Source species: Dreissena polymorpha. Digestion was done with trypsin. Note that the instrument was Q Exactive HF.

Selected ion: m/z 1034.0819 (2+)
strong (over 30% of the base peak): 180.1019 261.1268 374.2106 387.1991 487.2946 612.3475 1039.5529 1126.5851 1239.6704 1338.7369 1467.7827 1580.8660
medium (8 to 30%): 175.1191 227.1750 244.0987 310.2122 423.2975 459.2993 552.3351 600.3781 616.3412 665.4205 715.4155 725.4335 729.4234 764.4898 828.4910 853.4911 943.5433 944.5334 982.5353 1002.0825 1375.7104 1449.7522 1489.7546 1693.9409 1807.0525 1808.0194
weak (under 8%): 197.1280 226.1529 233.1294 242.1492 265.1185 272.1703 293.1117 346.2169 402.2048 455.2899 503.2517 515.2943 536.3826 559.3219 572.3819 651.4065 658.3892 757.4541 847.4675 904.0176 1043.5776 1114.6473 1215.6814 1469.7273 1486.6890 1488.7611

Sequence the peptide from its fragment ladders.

From precursor m/z 1034.0819 and charge 2+, the neutral mass comes to 2066.149 Da.

y-ion series, C-terminus onward, starting at 19.018 (water plus a proton):
y1 175.1191: +156.1013 = R
y3 387.1991: +212.0800 = a gap that could be D + P
y4 515.2943: +128.0952 = K
y5 612.3475: +97.0532 = P
y6 725.4335: +113.0860 = L/I
y7 853.4911: +128.0576 = Q
y8 982.5353: +129.0442 = E
y9 1039.5529: +57.0176 = G
y10 1126.5851: +87.0322 = S
y11 1239.6704: +113.0853 = L/I
y12 1338.7369: +99.0665 = V
y13 1467.7827: +129.0458 = E
y14 1580.8660: +113.0833 = L/I
y15 1693.9409: +113.0749 = L/I
Step from the final y ion to the whole peptide (MH+): 373.22 = a stretch that the mass alone does not identify

b series (read from the N-terminus; start 1.007, a proton):
b2 261.1268: +260.1195 = a gap that could be L/I + M(+15.99), or P + Y
b3 374.2106: +113.0838 = L/I
b4 487.2946: +113.0840 = L/I
b5 600.3781: +113.0835 = L/I
b6 729.4234: +129.0453 = E
b7 828.4910: +99.0676 = V

The steps fix [260.1195]LLLEVLSGEQLPK[212.0800]R, where a mass stands for residues that they leave open. Leu and Ile weigh the same, so both are written L.

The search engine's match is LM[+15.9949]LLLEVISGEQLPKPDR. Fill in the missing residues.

LM[+15.9949] accounts for the 260.1195 gap (calc. 260.119).
PD accounts for the 212.0800 gap (calc. 212.080).
Total: 2066.145 Da calculated, 2066.149 Da from the precursor.

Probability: 99%
What each peak is: 175.1191: y1, 387.1991: y3, 515.2943: y4, 612.3475: y5, 725.4335: y6, 853.4911: y7, 982.5353: y8, 1039.5529: y9, 1126.5851: y10, 1239.6704: y11, 1338.7369: y12, 1467.7827: y13, 1580.8660: y14, 1693.9409: y15, 904.0176: y16^2+, 261.1268: b2, 374.2106: b3, 487.2946: b4, 600.3781: b5, 729.4234: b6, 828.4910: b7, 197.1280: b2-CH4SO, 310.2122: b3-CH4SO, 423.2975: b4-CH4SO, 536.3826: b5-CH4SO, 665.4205: b6-CH4SO, 764.4898: b7-CH4SO, 233.1294: a2, 346.2169: a3, 459.2993: a4, 572.3819: a5, 1002.0825: p-CH4SO^2+, 226.1529: int PK, 227.1750: int LL, 242.1492: int QL, 455.2899: int LLEV